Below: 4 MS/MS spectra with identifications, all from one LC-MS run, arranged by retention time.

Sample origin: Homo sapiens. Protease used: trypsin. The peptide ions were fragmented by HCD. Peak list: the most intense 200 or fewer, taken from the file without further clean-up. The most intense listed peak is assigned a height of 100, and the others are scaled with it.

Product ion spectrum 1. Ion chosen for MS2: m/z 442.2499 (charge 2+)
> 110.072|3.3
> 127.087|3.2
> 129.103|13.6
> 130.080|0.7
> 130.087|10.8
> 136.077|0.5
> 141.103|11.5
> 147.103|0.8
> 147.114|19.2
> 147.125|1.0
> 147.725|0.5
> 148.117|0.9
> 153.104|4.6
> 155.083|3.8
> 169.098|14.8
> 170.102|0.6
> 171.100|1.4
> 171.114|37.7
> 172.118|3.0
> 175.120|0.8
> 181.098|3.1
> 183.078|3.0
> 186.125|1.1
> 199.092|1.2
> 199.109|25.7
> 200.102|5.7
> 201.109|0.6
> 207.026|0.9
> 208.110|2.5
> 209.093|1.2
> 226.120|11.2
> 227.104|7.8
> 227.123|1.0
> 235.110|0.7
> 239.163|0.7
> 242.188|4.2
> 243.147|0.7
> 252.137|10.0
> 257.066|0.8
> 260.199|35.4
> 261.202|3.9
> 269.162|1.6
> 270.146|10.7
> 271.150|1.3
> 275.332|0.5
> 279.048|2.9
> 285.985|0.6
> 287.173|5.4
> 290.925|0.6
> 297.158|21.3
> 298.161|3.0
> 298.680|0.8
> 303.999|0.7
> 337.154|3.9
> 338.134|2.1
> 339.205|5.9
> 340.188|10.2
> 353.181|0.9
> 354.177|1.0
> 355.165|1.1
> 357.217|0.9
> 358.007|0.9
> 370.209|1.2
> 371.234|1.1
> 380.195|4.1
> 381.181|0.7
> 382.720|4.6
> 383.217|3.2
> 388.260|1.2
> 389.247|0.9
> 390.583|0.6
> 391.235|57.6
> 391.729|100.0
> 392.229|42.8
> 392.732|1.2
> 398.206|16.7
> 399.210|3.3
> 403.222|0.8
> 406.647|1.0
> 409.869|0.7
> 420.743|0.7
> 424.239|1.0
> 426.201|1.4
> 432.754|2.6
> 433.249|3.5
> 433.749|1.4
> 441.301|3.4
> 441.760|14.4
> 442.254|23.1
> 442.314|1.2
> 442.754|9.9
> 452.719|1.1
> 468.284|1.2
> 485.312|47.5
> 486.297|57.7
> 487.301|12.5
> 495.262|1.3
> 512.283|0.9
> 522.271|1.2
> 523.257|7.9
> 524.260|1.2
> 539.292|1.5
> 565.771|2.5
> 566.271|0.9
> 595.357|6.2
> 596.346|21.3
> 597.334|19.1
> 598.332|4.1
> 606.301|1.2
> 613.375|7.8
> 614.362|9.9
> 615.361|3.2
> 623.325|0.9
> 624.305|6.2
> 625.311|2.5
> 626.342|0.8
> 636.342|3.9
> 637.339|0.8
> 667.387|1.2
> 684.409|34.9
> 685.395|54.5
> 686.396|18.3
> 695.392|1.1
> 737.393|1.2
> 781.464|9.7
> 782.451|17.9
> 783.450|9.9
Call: TPAQPQ[Deamidated]LK
Posterior probability: 0.98
Organism: Homo sapiens
Labelled peaks: 147.114 (y1), 260.199 (y2), 389.247 (y3), 486.297 (y4), 614.362 (y5), 685.395 (y6), 782.451 (y7), 391.729 (y7++), 199.109 (b2), 270.146 (b3), 398.206 (b4), 495.262 (b5), 624.305 (b6), 737.393 (b7), 129.103 (y1-H2O), 130.087 (y1-NH3), 242.188 (y2-H2O), 371.234 (y3-H2O), 468.284 (y4-H2O), 597.334 (y5-NH3), 181.098 (b2-H2O), 252.137 (b3-H2O), 380.195 (b4-H2O), 381.181 (b4-NH3), 606.301 (b6-H2O), 171.114 (a2), 433.249 (prec-H2O++), 442.254 (prec++), 141.103 (internal PA-CO), 169.098 (internal PA), 226.120 (internal QP), 227.104 (internal PQ[Deamidated]), 297.158 (internal PAQ), 340.188 (internal PQ[Deamidated]L), 355.165 (internal QPQ[Deamidated]), 426.201 (internal AQPQ[Deamidated]), 523.257 (internal PAQPQ[Deamidated]), 636.342 (internal PAQPQ[Deamidated]L), 148.117 (y1 M+1), 170.102 (internal PA M+1), 172.118 (a2 M+1), 227.123 (internal QP M+1), 261.202 (y2 M+1), 271.150 (b3 M+1), 298.161 (internal PAQ M+1), 392.229 (y7++ M+1), 392.732 (y7++ M+2), 399.210 (b4 M+1), 433.749 (prec-H2O++ M+1), 442.754 (prec++ M+1), 487.301 (y4 M+1), 524.260 (internal PAQPQ[Deamidated] M+1), 598.332 (y5-NH3 M+1), 615.361 (y5 M+1), 625.311 (b6 M+1), 686.396 (y6 M+1), 783.450 (y7 M+1)

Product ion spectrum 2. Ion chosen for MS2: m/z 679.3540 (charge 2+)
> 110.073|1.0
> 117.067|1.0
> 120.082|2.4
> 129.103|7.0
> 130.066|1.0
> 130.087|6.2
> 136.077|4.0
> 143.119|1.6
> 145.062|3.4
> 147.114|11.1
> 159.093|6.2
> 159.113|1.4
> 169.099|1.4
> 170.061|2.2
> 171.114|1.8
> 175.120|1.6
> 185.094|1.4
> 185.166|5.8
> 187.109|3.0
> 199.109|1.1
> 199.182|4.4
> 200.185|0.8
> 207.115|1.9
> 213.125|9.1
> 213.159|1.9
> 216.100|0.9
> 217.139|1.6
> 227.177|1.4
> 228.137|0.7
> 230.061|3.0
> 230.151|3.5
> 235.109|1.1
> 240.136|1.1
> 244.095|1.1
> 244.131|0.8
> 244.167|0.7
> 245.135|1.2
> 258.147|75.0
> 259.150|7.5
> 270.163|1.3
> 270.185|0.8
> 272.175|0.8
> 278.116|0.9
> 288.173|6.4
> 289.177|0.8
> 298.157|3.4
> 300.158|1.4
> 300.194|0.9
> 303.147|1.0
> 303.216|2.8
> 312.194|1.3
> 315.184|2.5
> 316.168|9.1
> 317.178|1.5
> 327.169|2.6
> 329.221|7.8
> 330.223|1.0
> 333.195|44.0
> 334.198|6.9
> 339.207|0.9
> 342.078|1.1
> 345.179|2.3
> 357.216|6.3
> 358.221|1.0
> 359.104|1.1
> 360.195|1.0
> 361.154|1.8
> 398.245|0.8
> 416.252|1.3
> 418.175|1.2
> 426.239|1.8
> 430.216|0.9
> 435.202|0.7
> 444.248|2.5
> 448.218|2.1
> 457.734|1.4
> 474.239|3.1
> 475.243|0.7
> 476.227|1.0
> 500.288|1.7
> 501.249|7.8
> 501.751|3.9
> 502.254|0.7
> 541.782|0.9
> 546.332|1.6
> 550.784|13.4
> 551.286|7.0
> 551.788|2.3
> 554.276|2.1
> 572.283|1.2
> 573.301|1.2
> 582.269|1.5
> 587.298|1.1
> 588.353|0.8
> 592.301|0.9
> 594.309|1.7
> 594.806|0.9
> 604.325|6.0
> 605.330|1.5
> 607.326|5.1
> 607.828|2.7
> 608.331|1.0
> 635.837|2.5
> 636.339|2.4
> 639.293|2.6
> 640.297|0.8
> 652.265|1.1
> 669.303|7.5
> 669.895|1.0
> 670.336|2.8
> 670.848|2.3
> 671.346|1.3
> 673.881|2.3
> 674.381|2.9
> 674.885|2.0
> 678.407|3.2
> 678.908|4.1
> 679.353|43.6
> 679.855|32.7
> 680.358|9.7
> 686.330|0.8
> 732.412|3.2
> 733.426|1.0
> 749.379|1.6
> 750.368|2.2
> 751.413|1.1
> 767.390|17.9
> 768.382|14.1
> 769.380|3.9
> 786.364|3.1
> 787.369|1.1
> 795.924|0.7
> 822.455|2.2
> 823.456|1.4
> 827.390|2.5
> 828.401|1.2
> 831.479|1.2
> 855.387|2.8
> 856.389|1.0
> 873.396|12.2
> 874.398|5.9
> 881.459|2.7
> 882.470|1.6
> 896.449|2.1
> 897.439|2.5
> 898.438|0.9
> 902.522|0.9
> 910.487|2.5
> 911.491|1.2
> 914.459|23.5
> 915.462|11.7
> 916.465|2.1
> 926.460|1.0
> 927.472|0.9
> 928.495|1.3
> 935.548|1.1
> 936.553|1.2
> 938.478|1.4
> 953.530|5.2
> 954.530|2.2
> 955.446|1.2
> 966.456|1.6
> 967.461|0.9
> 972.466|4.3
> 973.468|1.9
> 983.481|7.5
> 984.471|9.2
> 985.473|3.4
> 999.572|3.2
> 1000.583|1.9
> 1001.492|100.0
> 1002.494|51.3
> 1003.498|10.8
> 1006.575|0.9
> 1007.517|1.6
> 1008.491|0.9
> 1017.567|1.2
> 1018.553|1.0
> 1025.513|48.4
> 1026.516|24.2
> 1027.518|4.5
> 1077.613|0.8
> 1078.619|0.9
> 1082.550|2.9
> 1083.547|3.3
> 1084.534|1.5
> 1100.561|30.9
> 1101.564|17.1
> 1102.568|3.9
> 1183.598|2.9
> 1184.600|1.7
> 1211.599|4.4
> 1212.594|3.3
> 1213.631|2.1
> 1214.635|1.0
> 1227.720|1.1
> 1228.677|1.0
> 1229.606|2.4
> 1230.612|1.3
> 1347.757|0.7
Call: SGLVSFYRDWK
Posterior probability: 0.99
Organism: Homo sapiens
Labelled peaks: 147.114 (y1), 333.195 (y2), 448.218 (y3), 604.325 (y4), 767.390 (y5), 914.459 (y6), 457.734 (y6++), 1001.492 (y7), 501.249 (y7++), 1100.561 (y8), 550.784 (y8++), 607.326 (y9++), 635.837 (y10++), 145.062 (b2), 258.147 (b3), 357.216 (b4), 444.248 (b5), 910.487 (b8), 1025.513 (b9), 1211.599 (b10), 129.103 (y1-H2O), 130.087 (y1-NH3), 315.184 (y2-H2O), 316.168 (y2-NH3), 430.216 (y3-H2O), 587.298 (y4-NH3), 749.379 (y5-H2O), 750.368 (y5-NH3), 896.449 (y6-H2O), 897.439 (y6-NH3), 983.481 (y7-H2O), 984.471 (y7-NH3), 1082.550 (y8-H2O), 541.782 (y8-H2O++), 240.136 (b3-H2O), 339.207 (b4-H2O), 426.239 (b5-H2O), 1008.491 (b9-NH3), 117.067 (a2), 230.151 (a3), 329.221 (a4), 416.252 (a5), 1183.598 (a10), 679.353 (prec++), 143.119 (internal GL-CO), 159.113 (internal VS-CO), 169.099 (internal VS-H2O), 171.114 (internal GL), 185.166 (internal LV-CO), 187.109 (internal VS), 207.115 (internal SF-CO), 213.159 (internal LV), 235.109 (internal SF), 270.185 (internal GLV), 300.194 (internal LVS), 435.202 (internal YRD), 554.276 (internal SFYR), 582.269 (internal FYRD), 120.082 (immonium F), 136.077 (immonium Y), 159.093 (immonium W), 259.150 (b3 M+1), 330.223 (a4 M+1), 334.198 (y2 M+1), 358.221 (b4 M+1), 501.751 (y7++ M+1), 502.254 (y7++ M+2), 551.286 (y8++ M+1), 551.788 (y8++ M+2), 605.330 (y4 M+1), 607.828 (y9++ M+1), 608.331 (y9++ M+2), 636.339 (y10++ M+1), 679.855 (prec++ M+1), 680.358 (prec++ M+2), 898.438 (y6-NH3 M+1), 911.491 (b8 M+1), 915.462 (y6 M+1), 916.465 (y6 M+2), 985.473 (y7-NH3 M+1), 1002.494 (y7 M+1), 1003.498 (y7 M+2), 1026.516 (b9 M+1), 1027.518 (b9 M+2), 1083.547 (y8-H2O M+1), 1101.564 (y8 M+1), 1102.568 (y8 M+2), 1184.600 (a10 M+1), 1212.594 (b10 M+1)

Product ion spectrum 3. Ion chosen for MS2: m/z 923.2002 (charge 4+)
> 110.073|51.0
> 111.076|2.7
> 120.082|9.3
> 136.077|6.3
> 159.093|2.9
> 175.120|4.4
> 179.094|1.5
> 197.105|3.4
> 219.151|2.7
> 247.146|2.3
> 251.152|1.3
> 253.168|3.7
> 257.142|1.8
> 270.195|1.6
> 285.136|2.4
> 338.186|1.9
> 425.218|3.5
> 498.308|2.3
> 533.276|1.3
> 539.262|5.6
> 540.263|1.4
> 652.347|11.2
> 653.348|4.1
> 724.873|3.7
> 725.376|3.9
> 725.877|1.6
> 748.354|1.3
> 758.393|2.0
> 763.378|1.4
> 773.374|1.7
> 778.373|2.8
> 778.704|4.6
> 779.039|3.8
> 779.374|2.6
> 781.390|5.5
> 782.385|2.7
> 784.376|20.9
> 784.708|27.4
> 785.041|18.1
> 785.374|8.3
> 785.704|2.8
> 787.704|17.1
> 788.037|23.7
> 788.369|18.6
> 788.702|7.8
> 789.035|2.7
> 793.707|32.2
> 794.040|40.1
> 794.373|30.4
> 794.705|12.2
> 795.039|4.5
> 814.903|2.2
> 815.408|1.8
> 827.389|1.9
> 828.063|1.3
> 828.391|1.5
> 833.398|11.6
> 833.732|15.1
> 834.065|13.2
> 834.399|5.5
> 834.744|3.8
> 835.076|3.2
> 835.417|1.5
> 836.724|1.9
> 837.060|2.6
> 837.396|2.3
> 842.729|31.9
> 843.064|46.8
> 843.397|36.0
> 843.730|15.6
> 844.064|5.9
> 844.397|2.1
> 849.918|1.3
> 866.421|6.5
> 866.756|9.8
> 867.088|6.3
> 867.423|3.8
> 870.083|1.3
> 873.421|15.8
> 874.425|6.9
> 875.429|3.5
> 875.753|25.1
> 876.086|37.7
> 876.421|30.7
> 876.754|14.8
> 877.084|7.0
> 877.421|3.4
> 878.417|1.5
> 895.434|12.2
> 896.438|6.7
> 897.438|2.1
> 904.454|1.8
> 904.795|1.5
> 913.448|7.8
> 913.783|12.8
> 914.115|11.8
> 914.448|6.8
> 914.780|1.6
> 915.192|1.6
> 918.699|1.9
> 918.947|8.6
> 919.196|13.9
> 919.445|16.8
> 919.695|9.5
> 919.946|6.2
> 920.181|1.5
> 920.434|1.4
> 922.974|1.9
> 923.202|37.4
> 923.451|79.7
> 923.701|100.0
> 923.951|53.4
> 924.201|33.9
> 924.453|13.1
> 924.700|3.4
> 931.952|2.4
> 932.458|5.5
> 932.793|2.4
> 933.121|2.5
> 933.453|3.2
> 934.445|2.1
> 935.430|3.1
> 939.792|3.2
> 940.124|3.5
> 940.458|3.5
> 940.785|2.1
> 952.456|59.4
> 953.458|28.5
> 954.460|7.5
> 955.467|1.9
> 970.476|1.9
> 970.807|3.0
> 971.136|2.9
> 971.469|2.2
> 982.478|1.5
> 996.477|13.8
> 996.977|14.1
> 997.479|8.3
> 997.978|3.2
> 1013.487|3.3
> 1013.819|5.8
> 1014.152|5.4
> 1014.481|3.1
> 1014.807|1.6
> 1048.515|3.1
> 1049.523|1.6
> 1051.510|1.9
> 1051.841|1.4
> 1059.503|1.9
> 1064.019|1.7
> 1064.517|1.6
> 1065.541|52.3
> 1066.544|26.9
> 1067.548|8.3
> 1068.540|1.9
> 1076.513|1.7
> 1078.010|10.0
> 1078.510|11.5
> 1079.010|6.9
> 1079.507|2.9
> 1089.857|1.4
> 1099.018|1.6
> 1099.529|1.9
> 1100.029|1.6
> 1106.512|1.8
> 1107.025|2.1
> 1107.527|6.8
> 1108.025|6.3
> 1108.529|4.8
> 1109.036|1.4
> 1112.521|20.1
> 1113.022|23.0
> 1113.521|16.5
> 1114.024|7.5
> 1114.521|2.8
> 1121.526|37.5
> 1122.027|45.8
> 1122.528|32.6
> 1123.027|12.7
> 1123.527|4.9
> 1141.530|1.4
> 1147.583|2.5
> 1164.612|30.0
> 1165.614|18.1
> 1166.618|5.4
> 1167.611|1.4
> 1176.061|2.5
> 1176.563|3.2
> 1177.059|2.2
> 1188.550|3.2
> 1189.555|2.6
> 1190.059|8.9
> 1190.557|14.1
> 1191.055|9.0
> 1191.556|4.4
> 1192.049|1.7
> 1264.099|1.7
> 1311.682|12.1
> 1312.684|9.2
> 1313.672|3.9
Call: LRVEMEDWEGNLRYAEYSHFVLGNELNSYR
Posterior probability: 0.99
Organism: Homo sapiens
Labelled peaks: 175.120 (y1), 338.186 (y2), 425.218 (y3), 539.262 (y4), 652.347 (y5), 781.390 (y6), 895.434 (y7), 952.456 (y8), 1065.541 (y9), 533.276 (y9++), 1164.612 (y10), 1311.682 (y11), 724.873 (y12++), 849.918 (y14++), 939.792 (y23+++), 270.195 (b2), 498.308 (b4), 758.393 (b6), 873.421 (b7), 1059.503 (b8), 1188.550 (b9), 814.903 (b13++), 931.952 (b15++), 996.477 (b16++), 1078.010 (b17++), 1121.526 (b18++), 1190.059 (b19++), 793.707 (b19+++), 842.729 (b20+++), 875.753 (b21+++), 913.448 (b22+++), 932.458 (b23+++), 970.476 (b24+++), 1013.487 (b25+++), 763.378 (y6-H2O), 934.445 (y8-H2O), 935.430 (y8-NH3), 1048.515 (y9-NH3), 1147.583 (y10-NH3), 253.168 (b2-NH3), 1112.521 (b18-H2O++), 918.699 (prec-H2O++++), 918.947 (prec-NH3++++), 923.202 (prec++++), 219.151 (internal FV-CO), 247.146 (internal FV), 257.142 (internal HF-CO), 285.136 (internal HF), 110.073 (immonium H), 120.082 (immonium F), 136.077 (immonium Y), 159.093 (immonium W), 111.076 (immonium H M+1), 540.263 (y4 M+1), 653.348 (y5 M+1), 725.376 (y12++ M+1), 725.877 (y12++ M+2), 794.040 (b19+++ M+1), 794.373 (b19+++ M+2), 794.705 (b19+++ M+3), 815.408 (b13++ M+1), 843.064 (b20+++ M+1), 843.397 (b20+++ M+2), 843.730 (b20+++ M+3), 874.425 (b7 M+1), 875.429 (b7 M+2), 876.086 (b21+++ M+1), 876.421 (b21+++ M+2), 876.754 (b21+++ M+3), 896.438 (y7 M+1), 897.438 (y7 M+2), 913.783 (b22+++ M+1), 914.115 (b22+++ M+2), 914.448 (b22+++ M+3), 919.196 (prec-NH3++++ M+1), 919.445 (prec-NH3++++ M+2), 919.695 (prec-NH3++++ M+3), 923.451 (prec++++ M+1), 923.701 (prec++++ M+2), 923.951 (prec++++ M+3), 932.793 (b23+++ M+1), 933.121 (b23+++ M+2), 933.453 (b23+++ M+3), 940.124 (y23+++ M+1), 940.458 (y23+++ M+2), 940.785 (y23+++ M+3), 953.458 (y8 M+1), 954.460 (y8 M+2), 955.467 (y8 M+3), 970.807 (b24+++ M+1), 971.136 (b24+++ M+2), 971.469 (b24+++ M+3), 996.977 (b16++ M+1), 997.479 (b16++ M+2), 997.978 (b16++ M+3), 1013.819 (b25+++ M+1), 1014.152 (b25+++ M+2), 1014.481 (b25+++ M+3), 1049.523 (y9-NH3 M+1), 1066.544 (y9 M+1), 1067.548 (y9 M+2), 1078.510 (b17++ M+1), 1079.010 (b17++ M+2), 1079.507 (b17++ M+3), 1113.022 (b18-H2O++ M+1), 1113.521 (b18-H2O++ M+2), 1114.024 (b18-H2O++ M+3), 1122.027 (b18++ M+1), 1122.528 (b18++ M+2), 1123.027 (b18++ M+3), 1165.614 (y10 M+1), 1166.618 (y10 M+2), 1167.611 (y10 M+3), 1189.555 (b9 M+1), 1190.557 (b19++ M+1), 1191.055 (b19++ M+2), 1191.556 (b19++ M+3), 1312.684 (y11 M+1)

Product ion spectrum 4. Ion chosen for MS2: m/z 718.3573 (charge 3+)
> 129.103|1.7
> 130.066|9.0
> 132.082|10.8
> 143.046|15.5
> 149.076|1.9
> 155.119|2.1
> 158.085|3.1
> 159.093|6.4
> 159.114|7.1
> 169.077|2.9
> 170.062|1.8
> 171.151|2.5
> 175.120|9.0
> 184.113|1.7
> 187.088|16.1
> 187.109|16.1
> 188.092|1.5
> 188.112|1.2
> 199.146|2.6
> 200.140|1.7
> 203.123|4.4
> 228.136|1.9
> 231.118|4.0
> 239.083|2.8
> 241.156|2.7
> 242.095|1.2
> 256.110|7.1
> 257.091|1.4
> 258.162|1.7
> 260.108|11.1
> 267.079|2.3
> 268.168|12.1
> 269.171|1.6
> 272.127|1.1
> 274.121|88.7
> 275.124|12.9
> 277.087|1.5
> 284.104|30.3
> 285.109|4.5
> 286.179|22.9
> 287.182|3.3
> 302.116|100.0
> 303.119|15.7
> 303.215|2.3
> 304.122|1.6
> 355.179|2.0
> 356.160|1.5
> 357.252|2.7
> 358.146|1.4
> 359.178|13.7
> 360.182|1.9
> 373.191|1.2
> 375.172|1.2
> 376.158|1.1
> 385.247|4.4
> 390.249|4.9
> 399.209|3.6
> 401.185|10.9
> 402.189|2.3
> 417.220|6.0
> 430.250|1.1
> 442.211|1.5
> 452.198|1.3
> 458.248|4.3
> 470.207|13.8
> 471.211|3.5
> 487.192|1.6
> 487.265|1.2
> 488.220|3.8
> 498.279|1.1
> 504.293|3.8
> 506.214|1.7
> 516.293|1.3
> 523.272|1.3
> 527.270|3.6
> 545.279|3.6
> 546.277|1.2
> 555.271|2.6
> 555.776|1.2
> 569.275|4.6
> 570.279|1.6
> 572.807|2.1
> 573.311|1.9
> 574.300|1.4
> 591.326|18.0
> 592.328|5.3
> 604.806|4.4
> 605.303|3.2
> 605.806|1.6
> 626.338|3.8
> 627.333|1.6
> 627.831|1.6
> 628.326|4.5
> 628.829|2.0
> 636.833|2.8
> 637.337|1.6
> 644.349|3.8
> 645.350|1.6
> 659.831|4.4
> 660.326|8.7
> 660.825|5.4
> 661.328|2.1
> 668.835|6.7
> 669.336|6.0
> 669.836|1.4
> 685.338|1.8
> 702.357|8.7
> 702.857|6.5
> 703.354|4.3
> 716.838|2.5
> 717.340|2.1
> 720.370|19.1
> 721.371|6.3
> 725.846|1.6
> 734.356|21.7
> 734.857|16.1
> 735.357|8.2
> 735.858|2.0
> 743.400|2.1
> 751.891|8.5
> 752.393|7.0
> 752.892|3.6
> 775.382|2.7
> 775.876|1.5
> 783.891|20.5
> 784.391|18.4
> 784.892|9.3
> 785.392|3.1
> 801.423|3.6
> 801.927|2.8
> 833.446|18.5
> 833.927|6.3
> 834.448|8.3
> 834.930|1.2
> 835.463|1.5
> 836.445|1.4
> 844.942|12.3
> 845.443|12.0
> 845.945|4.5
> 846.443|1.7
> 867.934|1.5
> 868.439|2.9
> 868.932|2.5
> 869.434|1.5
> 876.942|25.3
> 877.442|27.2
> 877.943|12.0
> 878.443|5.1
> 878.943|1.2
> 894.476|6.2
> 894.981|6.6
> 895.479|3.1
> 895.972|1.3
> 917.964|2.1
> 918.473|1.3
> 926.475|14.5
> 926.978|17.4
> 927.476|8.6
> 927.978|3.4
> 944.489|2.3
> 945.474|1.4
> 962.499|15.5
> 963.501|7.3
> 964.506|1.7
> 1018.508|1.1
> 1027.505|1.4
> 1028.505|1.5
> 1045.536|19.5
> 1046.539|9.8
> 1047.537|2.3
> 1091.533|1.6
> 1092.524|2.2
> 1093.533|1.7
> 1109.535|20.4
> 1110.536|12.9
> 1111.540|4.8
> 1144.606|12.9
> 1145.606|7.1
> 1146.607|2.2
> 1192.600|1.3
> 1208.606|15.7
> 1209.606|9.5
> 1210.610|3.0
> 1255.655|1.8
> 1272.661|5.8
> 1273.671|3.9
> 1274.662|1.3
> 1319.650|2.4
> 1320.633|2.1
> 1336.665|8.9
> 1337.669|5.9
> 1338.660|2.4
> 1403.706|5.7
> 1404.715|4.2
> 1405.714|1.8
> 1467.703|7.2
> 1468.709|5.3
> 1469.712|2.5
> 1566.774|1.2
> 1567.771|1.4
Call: DWVSVVMQVM[Oxidation]ELESNSKR
Posterior probability: 0.99
Organism: Homo sapiens
Labelled peaks: 175.120 (y1), 303.215 (y2), 390.249 (y3), 504.293 (y4), 591.326 (y5), 720.370 (y6), 962.499 (y8), 1109.535 (y9), 555.271 (y9++), 1208.606 (y10), 604.806 (y10++), 1336.665 (y11), 668.835 (y11++), 1467.703 (y12), 734.356 (y12++), 1566.774 (y13), 783.891 (y13++), 876.942 (y15++), 926.475 (y16++), 302.116 (b2), 401.185 (b3), 488.220 (b4), 487.265 (y4-NH3), 574.300 (y5-NH3), 702.357 (y6-H2O), 944.489 (y8-H2O), 1045.536 (y9-CH4SO), 1091.533 (y9-H2O), 523.272 (y9-CH4SO++), 1144.606 (y10-CH4SO), 572.807 (y10-CH4SO++), 1272.661 (y11-CH4SO), 636.833 (y11-CH4SO++), 659.831 (y11-H2O++), 660.326 (y11-NH3++), 1403.706 (y12-CH4SO), 725.846 (y12-NH3++), 751.891 (y13-CH4SO++), 775.382 (y13-NH3++), 844.942 (y15-CH4SO++), 867.934 (y15-H2O++), 894.476 (y16-CH4SO++), 917.964 (y16-NH3++), 284.104 (b2-H2O), 470.207 (b4-H2O), 569.275 (b5-H2O), 1027.505 (b9-NH3), 274.121 (a2), 373.191 (a3), 159.114 (internal VS-CO), 171.151 (internal VV-CO), 187.109 (internal VS), 199.146 (internal VV), 200.140 (internal QV-CO), 203.123 (internal VM-CO), 228.136 (internal QV), 231.118 (internal VM), 260.108 (internal MQ), 268.168 (internal VSV-H2O), 277.087 (internal M[Oxidation]E), 286.179 (internal VSV), 358.146 (internal VM[Oxidation]E-H2O), 359.178 (internal VMQ), 375.172 (internal QVM[Oxidation]), 376.158 (internal VM[Oxidation]E), 385.247 (internal VSVV), 417.220 (internal SVVM), 458.248 (internal VVMQ), 506.214 (internal MQVM[Oxidation]), 159.093 (immonium W), 188.112 (internal VS M+1), 269.171 (internal VSV-H2O M+1), 275.124 (a2 M+1), 285.109 (b2-H2O M+1), 287.182 (internal VSV M+1), 303.119 (b2 M+1), 304.122 (b2 M+2), 360.182 (internal VMQ M+1), 402.189 (b3 M+1), 471.211 (b4-H2O M+1), 555.776 (y9++ M+1), 570.279 (b5-H2O M+1), 573.311 (y10-CH4SO++ M+1), 592.328 (y5 M+1), 605.303 (y10++ M+1), 605.806 (y10++ M+2), 637.337 (y11-CH4SO++ M+1), 660.825 (y11-NH3++ M+1), 661.328 (y11-NH3++ M+2), 669.336 (y11++ M+1), 669.836 (y11++ M+2), 703.354 (y6-H2O M+1), 721.371 (y6 M+1), 734.857 (y12++ M+1), 735.357 (y12++ M+2), 735.858 (y12++ M+3), 752.393 (y13-CH4SO++ M+1), 752.892 (y13-CH4SO++ M+2), 784.391 (y13++ M+1), 784.892 (y13++ M+2), 785.392 (y13++ M+3), 845.443 (y15-CH4SO++ M+1), 845.945 (y15-CH4SO++ M+2), 846.443 (y15-CH4SO++ M+3), 868.439 (y15-H2O++ M+1), 877.442 (y15++ M+1), 877.943 (y15++ M+2), 878.443 (y15++ M+3), 894.981 (y16-CH4SO++ M+1), 895.479 (y16-CH4SO++ M+2), 895.972 (y16-CH4SO++ M+3), 918.473 (y16-NH3++ M+1), 926.978 (y16++ M+1), 927.476 (y16++ M+2), 927.978 (y16++ M+3), 963.501 (y8 M+1), 964.506 (y8 M+2), 1028.505 (b9-NH3 M+1), 1046.539 (y9-CH4SO M+1), 1047.537 (y9-CH4SO M+2), 1110.536 (y9 M+1), 1111.540 (y9 M+2), 1145.606 (y10-CH4SO M+1), 1146.607 (y10-CH4SO M+2), 1209.606 (y10 M+1), 1210.610 (y10 M+2), 1273.671 (y11-CH4SO M+1), 1337.669 (y11 M+1), 1404.715 (y12-CH4SO M+1), 1405.714 (y12-CH4SO M+2), 1468.709 (y12 M+1), 1469.712 (y12 M+2), 1567.771 (y13 M+1)